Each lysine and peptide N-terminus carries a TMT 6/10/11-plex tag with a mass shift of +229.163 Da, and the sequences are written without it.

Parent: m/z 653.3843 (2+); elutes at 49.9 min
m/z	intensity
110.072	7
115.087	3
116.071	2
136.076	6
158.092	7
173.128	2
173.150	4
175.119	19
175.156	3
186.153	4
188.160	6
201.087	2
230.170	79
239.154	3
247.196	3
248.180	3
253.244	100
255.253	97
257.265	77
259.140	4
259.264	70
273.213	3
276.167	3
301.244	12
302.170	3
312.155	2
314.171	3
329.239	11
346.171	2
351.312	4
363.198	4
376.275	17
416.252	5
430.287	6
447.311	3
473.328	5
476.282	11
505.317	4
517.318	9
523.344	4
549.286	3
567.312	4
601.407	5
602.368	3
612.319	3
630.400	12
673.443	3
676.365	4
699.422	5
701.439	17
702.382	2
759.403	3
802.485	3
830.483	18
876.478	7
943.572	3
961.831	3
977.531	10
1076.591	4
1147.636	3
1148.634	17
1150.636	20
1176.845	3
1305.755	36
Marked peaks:
mz,ion
175.119,y1 +R
276.167,y2 +T
363.198,y3 +S
476.282,y4 +L
676.365,y6 +AE
876.478,y8 +SL
977.531,y9 +T
329.239,b1 +V
430.287,b2 +T
517.318,b3 +S
630.400,b4 +L
701.439,b5 +A
830.483,b6 +E
943.572,b7 +L
158.092,y1-NH3
259.140,y2-NH3
346.171,y3-NH3
301.244,a1
673.443,a5
802.485,a6
1305.755,p
230.170,intact tag
Putative peptide: VTSLAELSTR
Chance of being right: 99%
Modified residues: only the fixed ones
Molecular formula: C53[13C]4H101N14[15N]O19
Precursor error: +2.9 ppm
Share of listed intensity explained: 35%
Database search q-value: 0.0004
Source protein: PB1 domain-containing protein (KIW84_066001, A0A9D5A842)
Residues whose order the peaks leave open: none

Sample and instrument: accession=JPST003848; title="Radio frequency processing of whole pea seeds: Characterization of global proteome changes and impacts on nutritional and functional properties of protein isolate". The specimen is from Lathyrus oleraceus subsp. oleraceus. Sample details: material: seed protein isolate. Digestion: trypsin. Mass spectrometer used: Q Exactive.